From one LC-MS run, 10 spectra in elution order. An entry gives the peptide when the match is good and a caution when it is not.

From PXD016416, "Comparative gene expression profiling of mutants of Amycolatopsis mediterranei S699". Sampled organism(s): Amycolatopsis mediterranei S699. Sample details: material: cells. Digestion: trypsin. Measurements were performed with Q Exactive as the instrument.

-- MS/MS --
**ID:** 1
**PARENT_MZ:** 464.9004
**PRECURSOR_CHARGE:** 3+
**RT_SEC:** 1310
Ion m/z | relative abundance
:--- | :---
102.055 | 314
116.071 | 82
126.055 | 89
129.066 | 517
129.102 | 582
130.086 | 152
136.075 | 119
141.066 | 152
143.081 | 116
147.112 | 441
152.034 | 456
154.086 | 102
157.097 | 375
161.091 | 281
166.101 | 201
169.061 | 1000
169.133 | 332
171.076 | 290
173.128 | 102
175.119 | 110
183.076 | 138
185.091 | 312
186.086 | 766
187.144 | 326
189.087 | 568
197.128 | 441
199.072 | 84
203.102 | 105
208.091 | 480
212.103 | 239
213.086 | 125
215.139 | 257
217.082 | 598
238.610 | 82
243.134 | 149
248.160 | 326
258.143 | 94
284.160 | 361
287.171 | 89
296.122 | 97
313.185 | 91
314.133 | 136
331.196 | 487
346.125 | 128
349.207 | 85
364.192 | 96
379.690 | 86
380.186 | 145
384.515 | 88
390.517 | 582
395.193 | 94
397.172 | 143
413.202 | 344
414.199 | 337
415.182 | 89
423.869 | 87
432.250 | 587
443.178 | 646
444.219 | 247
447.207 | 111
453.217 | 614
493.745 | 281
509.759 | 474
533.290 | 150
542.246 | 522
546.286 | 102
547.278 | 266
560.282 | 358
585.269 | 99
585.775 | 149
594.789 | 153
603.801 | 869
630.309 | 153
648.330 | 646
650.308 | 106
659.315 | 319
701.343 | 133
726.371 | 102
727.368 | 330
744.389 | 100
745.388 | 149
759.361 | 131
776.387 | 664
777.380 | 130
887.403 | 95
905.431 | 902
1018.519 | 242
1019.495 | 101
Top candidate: GQSTLEQTDREK selected as M+1 (confident)
Ion assignments:
- y1, 147.112
- y3, 432.250
- y4, 547.278
- y5, 648.330
- y6, 776.387
- y7, 905.431
- y7²⁺, 453.217
- y8, 1018.519
- y8²⁺, 509.759
- y9²⁺, 560.282
- y10²⁺, 603.801
- b2, 186.086
- y1-H2O, 129.102
- y1-NH3, 130.086
- y2-H2O, 258.143
- y5-H2O, 630.309
- y6-NH3, 759.361
- y6-H2O²⁺, 379.690
- y6-NH3²⁺, 380.186
- y7-H2O²⁺, 444.219
- y10-H2O²⁺, 594.789
- y11-NH3²⁺, 659.315
- b2-NH3, 169.061
- Imm-E, 102.055

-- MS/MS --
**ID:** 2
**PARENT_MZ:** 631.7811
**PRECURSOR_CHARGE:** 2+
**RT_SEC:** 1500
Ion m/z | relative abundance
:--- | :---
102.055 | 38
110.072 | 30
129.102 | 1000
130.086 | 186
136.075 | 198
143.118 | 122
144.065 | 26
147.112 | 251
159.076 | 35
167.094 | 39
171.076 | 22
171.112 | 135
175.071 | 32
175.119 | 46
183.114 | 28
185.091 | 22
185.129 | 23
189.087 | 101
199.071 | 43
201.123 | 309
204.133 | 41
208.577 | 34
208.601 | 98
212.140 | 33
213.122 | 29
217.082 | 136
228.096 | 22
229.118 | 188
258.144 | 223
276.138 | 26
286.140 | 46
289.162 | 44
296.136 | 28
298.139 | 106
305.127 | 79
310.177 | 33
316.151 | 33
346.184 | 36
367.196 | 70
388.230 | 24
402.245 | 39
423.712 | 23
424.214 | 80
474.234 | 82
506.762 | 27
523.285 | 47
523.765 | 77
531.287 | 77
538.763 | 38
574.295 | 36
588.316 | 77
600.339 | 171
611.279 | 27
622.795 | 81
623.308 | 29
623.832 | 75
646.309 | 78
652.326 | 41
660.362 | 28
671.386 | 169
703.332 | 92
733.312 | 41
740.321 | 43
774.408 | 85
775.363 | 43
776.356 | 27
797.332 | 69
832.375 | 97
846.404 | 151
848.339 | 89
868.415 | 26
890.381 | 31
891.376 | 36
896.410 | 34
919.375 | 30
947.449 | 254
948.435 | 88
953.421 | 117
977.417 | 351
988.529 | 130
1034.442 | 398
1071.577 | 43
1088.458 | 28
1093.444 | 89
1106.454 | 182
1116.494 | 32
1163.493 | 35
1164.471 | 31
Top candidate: VESD(cam)EDEINR (unlikely); alternatively VESDED(cam)EINR (unlikely); alternatively VESDE(cam)DEINR (unlikely); alternatively (cam)-VESDEDEINR (unlikely)
Localization is not certain.
Ion assignments (top candidate):
- y1, 175.119
- y2, 289.162
- y3, 402.245
- y4, 531.287
- y5, 646.309
- y6, 775.363
- y8, 1034.442
- y9, 1163.493
- b2, 229.118
- b3, 316.151
- b9, 1088.458
- b3-H2O, 298.139
- a2, 201.123
- Imm-E, 102.055

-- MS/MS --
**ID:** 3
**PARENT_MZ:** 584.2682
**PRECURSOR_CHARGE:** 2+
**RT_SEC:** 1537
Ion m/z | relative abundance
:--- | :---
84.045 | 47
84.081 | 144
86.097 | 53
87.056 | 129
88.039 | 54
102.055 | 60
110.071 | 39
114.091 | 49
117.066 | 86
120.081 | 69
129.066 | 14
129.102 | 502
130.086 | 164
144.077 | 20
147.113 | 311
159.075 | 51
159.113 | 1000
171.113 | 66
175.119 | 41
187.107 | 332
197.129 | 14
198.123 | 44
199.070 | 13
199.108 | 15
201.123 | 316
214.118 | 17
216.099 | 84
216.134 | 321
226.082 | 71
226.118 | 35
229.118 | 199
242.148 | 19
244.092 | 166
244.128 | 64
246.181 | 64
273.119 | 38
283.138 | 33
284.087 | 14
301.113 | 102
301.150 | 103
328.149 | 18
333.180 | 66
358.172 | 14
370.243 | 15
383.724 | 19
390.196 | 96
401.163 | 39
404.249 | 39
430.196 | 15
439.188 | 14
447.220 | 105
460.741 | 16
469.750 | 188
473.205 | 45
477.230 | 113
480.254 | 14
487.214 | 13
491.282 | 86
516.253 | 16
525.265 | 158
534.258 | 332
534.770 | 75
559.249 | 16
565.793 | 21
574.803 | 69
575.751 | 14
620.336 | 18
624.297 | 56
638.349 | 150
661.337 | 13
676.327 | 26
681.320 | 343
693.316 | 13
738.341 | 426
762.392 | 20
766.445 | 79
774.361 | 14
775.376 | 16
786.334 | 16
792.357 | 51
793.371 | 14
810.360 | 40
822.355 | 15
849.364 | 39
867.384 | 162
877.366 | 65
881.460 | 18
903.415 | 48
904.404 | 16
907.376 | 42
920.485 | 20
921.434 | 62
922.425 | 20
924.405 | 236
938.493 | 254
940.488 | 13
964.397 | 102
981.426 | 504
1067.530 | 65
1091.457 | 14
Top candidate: SVNEGFSGGE(cam)K (likely)
Ion assignments:
- y1, 147.113
- y2, 333.180
- y3, 390.196
- y4, 447.220
- y6, 681.320
- y7, 738.341
- y8, 867.384
- y9, 981.426
- b2, 187.107
- b3, 301.150
- b4, 430.196
- b5, 487.214
- y1-H2O, 129.102
- y1-NH3, 130.086
- y9-NH3, 964.397
- b3-H2O, 283.138
- a2, 159.113
- p-NH3²⁺, 575.751
- int VN, 214.118
- int NE-CO, 216.099
- int NE-H2O, 226.082
- int NE, 244.092
- int NEG, 301.113
- Imm-E-H2O, 84.045
- Imm-K-NH3, 84.081
- Imm-N, 87.056
- Imm-E, 102.055
- Imm-F, 120.081

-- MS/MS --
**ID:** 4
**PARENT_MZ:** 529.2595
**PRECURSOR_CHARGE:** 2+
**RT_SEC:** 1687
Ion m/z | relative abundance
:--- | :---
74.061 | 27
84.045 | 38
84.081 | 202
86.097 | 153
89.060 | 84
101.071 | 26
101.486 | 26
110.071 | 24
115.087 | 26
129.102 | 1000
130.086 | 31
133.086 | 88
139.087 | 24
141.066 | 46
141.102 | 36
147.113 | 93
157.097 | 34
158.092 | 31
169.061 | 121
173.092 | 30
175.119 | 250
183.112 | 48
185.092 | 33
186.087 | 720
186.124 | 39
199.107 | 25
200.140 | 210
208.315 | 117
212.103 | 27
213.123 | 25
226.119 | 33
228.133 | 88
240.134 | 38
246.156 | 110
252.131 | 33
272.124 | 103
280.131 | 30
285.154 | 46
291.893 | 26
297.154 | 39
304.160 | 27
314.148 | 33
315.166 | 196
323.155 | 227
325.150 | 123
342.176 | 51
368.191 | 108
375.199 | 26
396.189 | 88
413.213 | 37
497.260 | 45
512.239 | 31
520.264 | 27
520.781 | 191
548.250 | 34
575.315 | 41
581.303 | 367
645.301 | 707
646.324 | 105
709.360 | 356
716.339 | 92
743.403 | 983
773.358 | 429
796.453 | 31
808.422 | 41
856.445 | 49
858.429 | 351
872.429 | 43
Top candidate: ANVGAPPM(ox)RE (confident)
Ion assignments:
- y2, 304.160
- y4, 548.250
- y5, 645.301
- y5²⁺, 323.155
- y6, 716.339
- y7, 773.358
- y8, 872.429
- b2, 186.087
- b3, 285.154
- b4, 342.176
- b5, 413.213
- y5-CH4SO, 581.303
- y5-H2O²⁺, 314.148
- y7-CH4SO, 709.360
- b2-NH3, 169.061
- b4-NH3, 325.150
- b5-NH3, 396.189
- a2, 158.092
- p-CH4SO²⁺, 497.260
- int GAP, 226.119
- int VGA, 228.133
- Imm-E-H2O, 84.045

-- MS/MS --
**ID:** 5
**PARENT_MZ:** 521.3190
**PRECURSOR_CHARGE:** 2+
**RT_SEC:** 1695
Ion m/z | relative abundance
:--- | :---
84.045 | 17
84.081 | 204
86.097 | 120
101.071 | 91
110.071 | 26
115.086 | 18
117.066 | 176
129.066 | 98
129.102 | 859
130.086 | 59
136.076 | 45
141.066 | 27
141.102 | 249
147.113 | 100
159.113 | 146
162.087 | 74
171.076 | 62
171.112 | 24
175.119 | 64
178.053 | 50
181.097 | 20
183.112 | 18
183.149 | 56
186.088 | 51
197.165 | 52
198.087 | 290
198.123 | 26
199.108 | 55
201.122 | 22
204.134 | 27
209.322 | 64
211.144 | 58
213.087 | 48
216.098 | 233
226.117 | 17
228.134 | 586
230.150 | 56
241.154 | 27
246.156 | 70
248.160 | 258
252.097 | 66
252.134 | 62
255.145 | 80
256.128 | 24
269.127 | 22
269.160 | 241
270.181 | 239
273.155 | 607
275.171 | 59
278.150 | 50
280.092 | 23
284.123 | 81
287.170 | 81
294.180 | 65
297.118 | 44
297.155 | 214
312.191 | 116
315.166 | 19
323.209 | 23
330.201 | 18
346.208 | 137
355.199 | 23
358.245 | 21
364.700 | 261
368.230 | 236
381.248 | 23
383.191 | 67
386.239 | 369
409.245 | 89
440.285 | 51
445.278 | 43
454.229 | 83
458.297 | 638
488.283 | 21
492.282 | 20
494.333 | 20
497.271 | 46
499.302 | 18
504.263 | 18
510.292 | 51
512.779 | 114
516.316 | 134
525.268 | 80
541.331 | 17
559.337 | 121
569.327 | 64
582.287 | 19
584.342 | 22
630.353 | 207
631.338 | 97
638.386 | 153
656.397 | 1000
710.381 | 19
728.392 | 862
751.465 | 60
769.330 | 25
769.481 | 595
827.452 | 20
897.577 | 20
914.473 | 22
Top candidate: (cam)-SKLPTPITK (probable)
Ion assignments:
- y1, 147.113
- y2, 248.160
- y4, 458.297
- y6, 656.397
- y7, 769.481
- y8, 897.577
- b2, 273.155
- b3, 386.239
- b5, 584.342
- y1-H2O, 129.102
- y1-NH3, 130.086
- y2-H2O, 230.150
- y4-H2O, 440.285
- y5-H2O, 541.331
- y6-H2O, 638.386
- y7-H2O, 751.465
- b2-H2O, 255.145
- b2-NH3, 256.128
- b3-H2O, 368.230
- a1, 117.066
- a3, 358.245
- int LPT-H2O, 294.180
- int LPT, 312.191
- int LPTP, 409.245
- int PTPIT, 510.292
- Imm-K-NH3, 84.081
- Imm-L/I, 86.097

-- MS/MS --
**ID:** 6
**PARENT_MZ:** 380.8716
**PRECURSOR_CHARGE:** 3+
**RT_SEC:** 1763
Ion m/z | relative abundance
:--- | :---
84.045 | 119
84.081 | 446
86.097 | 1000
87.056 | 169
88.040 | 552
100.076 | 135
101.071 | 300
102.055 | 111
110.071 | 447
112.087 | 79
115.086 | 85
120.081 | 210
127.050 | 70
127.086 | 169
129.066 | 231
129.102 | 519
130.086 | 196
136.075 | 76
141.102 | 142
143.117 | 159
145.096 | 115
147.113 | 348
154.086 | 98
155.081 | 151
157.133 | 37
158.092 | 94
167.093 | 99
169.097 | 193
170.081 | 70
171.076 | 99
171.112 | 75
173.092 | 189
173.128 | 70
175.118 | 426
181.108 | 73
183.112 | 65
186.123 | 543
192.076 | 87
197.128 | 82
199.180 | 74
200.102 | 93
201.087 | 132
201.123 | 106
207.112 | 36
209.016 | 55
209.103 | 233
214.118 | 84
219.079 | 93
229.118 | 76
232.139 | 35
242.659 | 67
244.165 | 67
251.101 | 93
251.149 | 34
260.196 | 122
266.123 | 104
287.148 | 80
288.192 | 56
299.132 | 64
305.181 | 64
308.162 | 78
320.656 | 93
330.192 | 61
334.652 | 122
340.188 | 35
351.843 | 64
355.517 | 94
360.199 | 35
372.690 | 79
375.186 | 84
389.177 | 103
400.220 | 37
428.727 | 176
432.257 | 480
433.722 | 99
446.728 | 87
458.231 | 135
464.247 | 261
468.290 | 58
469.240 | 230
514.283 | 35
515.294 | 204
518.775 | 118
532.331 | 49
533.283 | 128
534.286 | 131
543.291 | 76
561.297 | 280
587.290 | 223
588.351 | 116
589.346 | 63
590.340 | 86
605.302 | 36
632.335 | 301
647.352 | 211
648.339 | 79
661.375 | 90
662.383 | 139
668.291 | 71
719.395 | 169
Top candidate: NVAHGH(cam)AHIK (likely)
Ion assignments:
- y1, 147.113
- y2, 260.196
- y4, 468.290
- y6, 719.395
- y6²⁺, 360.199
- y7²⁺, 428.727
- y8²⁺, 464.247
- b2, 214.118
- y1-H2O, 129.102
- y1-NH3, 130.086
- a1, 87.056
- a2, 186.123
- int AHG, 266.123
- Imm-K-NH3, 84.081
- Imm-L/I, 86.097
- Imm-H, 110.071

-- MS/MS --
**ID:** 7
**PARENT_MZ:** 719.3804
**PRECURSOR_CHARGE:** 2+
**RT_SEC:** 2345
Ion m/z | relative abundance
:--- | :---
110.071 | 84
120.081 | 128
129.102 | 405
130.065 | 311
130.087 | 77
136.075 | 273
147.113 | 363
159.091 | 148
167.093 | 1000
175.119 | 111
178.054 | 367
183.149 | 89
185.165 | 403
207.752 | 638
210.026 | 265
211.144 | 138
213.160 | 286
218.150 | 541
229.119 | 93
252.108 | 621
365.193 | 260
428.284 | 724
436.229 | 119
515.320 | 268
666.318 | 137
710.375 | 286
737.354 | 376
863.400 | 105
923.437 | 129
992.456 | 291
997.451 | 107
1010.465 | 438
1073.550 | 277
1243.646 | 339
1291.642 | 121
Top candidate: H(cam)GIATEAWSPLAK (likely); alternatively (cam)-HGIATEAWSPLAK (unlikely)
Localization is not certain.
Ion assignments (top candidate):
- y1, 147.113
- y2, 218.150
- y4, 428.284
- y5, 515.320
- y10, 1073.550
- b2, 252.108
- b3, 365.193
- b4, 436.229
- b6, 666.318
- b7, 737.354
- b8, 923.437
- b9, 1010.465
- b12, 1291.642
- y1-H2O, 129.102
- y1-NH3, 130.087
- b9-H2O, 992.456
- a1, 167.093
- p-H2O²⁺, 710.375
- int PL-CO, 183.149
- int PL, 211.144
- Imm-H, 110.071
- Imm-W, 159.091

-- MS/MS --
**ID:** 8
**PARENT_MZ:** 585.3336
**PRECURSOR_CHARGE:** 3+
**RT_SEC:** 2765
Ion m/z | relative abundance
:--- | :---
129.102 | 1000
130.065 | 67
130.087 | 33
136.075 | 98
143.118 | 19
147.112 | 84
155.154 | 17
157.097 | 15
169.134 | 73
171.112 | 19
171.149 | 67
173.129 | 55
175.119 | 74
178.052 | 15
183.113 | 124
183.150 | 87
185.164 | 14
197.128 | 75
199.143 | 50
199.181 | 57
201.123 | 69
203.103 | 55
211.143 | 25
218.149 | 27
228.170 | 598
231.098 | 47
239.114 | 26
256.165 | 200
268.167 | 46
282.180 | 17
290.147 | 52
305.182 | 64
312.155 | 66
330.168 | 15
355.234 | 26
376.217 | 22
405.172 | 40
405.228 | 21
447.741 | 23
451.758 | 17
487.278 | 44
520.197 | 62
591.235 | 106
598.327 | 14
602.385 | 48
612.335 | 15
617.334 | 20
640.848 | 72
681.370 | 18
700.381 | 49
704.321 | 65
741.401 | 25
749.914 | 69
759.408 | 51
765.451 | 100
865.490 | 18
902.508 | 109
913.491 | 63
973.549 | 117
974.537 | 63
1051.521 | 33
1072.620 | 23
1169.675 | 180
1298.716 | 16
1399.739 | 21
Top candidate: (cam)-VVVTEPVAHYLLASAK (probable)
Ion assignments:
- y1, 147.112
- y2, 218.149
- y3, 305.182
- y4, 376.217
- y6, 602.385
- y7, 765.451
- y8, 902.508
- y8²⁺, 451.758
- y9, 973.549
- y9²⁺, 487.278
- y10, 1072.620
- y11, 1169.675
- y12, 1298.716
- y13, 1399.739
- y13²⁺, 700.381
- y14²⁺, 749.914
- b1, 157.097
- b2, 256.165
- b3, 355.234
- y1-NH3, 130.087
- y2-NH3, 201.123
- y12-H2O²⁺, 640.848
- y14-NH3²⁺, 741.401
- a1, 129.102
- a2, 228.170
- int VA-CO, 143.118
- int PV-CO, 169.134
- int VA, 171.112
- int VV-CO, 171.149
- int PV, 197.128
- int VV, 199.143
- int TE-CO, 203.103
- int TE, 231.098
- int PVA, 268.167
- int VTE-H2O, 312.155
- int VTE, 330.168
- int PVAH, 405.228
- int PVAHYL, 681.370
- Imm-Y, 136.075

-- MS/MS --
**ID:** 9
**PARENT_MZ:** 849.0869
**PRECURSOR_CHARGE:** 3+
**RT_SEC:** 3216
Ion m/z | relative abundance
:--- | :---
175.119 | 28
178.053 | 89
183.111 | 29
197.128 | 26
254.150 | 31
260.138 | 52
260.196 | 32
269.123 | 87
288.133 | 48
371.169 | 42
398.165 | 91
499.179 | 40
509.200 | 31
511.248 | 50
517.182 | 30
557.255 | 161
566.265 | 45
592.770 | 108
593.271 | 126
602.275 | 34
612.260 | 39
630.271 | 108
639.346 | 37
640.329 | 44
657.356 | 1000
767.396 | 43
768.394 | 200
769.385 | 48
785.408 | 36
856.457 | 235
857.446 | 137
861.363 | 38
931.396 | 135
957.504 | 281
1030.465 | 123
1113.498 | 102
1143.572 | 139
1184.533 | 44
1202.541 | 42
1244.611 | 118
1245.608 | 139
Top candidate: DN(deam)GTQITEAVTAVTWTAQPGNELK (probable); alternatively DNGTQ(deam)ITEAVTAVTWTAQPGNELK (unlikely)
Localization is not certain.
Ion assignments (top candidate):
- y2, 260.196
- y6, 657.356
- y7, 785.408
- y8, 856.457
- y9, 957.504
- y10, 1143.572
- y11, 1244.611
- b5, 517.182
- b6, 630.271
- b9, 931.396
- b10, 1030.465
- b12, 1202.541
- y6-H2O, 639.346
- y6-NH3, 640.329
- y7-H2O, 767.396
- y7-NH3, 768.394
- b5-H2O, 499.179
- b6-H2O, 612.260
- b11-H2O, 1113.498
- b12-H2O, 1184.533
- a6, 602.275
- int TW-CO, 260.138
- int PGN, 269.123
- int TW, 288.133
- int PGNE, 398.165
- int PGNEL, 511.248
- y11 13C, 1245.608

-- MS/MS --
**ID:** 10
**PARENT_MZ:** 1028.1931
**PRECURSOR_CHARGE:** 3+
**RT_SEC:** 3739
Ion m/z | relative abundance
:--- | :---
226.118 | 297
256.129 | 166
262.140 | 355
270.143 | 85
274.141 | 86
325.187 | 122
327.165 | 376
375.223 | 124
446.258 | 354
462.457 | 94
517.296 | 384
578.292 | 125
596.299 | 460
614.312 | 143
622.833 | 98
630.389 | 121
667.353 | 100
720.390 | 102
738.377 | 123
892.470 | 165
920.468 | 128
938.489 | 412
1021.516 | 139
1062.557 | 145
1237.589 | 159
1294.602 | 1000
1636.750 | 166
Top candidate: TATAPTAPVGAPQVAINDIGSEEDFLAAIDK (probable)
Ion assignments:
- y2, 262.140
- y3, 375.223
- y4, 446.258
- y5, 517.296
- y6, 630.389
- y8, 892.470
- y9, 1021.516
- y11, 1237.589
- y12, 1294.602
- y15, 1636.750
- b3, 274.141
- b7, 614.312
- b11, 938.489
- b3-H2O, 256.129
- b4-H2O, 327.165
- b7-H2O, 596.299
- b11-H2O, 920.468
- int PQ, 226.118
- int TAP, 270.143
- int PQV, 325.187